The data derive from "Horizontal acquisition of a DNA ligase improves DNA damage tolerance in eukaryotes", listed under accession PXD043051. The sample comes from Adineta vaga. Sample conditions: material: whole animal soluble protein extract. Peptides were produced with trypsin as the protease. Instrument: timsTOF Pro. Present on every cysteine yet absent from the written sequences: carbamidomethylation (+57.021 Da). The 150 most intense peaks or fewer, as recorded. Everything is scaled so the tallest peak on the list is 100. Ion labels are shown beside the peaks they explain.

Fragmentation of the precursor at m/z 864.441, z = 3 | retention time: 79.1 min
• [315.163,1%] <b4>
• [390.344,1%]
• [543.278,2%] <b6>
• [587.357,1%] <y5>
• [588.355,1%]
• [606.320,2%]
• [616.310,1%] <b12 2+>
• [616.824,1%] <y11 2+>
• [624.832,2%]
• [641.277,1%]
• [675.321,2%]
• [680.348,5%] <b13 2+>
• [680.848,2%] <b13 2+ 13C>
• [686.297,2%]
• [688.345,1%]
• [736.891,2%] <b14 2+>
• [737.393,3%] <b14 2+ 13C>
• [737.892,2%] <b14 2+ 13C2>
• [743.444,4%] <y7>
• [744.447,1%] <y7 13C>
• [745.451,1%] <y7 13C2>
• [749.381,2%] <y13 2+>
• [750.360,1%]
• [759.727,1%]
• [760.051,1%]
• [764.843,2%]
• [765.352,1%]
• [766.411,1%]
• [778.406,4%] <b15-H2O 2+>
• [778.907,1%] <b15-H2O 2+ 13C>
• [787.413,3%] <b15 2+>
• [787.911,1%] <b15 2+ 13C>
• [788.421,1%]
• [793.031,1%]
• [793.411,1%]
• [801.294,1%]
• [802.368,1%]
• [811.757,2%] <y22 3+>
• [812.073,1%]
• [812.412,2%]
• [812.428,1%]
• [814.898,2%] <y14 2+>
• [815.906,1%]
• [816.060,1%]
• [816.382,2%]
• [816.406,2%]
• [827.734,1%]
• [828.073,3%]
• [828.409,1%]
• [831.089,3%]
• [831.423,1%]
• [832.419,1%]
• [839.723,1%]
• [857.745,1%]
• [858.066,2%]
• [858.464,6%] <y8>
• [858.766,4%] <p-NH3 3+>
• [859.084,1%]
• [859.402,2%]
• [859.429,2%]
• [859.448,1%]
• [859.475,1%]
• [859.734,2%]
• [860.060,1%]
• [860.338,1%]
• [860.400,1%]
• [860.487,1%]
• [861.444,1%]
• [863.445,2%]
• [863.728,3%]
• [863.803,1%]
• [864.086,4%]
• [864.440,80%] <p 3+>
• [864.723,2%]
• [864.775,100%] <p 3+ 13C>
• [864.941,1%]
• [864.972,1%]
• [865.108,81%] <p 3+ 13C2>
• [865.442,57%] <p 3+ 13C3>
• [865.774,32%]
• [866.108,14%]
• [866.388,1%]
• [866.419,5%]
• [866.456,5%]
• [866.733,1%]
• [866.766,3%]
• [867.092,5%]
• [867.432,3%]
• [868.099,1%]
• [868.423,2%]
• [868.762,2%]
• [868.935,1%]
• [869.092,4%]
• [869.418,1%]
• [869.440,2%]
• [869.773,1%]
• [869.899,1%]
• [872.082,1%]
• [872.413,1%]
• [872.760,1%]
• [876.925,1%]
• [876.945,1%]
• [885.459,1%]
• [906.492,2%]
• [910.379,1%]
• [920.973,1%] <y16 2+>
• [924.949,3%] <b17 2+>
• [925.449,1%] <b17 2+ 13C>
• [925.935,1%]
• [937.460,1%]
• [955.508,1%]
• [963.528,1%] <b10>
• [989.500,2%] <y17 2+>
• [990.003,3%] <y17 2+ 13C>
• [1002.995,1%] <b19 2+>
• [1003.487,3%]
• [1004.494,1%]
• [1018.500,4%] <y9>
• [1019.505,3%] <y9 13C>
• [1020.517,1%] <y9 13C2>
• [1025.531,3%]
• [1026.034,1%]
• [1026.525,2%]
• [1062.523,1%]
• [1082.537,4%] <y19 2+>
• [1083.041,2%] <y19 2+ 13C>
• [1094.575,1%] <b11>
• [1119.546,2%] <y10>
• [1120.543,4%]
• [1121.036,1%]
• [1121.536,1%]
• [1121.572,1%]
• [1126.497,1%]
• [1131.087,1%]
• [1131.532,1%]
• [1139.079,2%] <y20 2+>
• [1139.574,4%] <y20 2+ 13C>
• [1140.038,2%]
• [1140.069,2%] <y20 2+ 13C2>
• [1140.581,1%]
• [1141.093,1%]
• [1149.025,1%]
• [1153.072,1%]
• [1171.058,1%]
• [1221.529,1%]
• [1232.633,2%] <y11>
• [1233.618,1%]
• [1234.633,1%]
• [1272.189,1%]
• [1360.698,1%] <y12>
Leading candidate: TGGVLDAHLVMHQLTCN[Deamidated]GVLEGIR
Chance of being right: 0.99
Modified residues: deamidation on N17 | Share of listed intensity explained: 67% | Bond coverage: 15 of 23 | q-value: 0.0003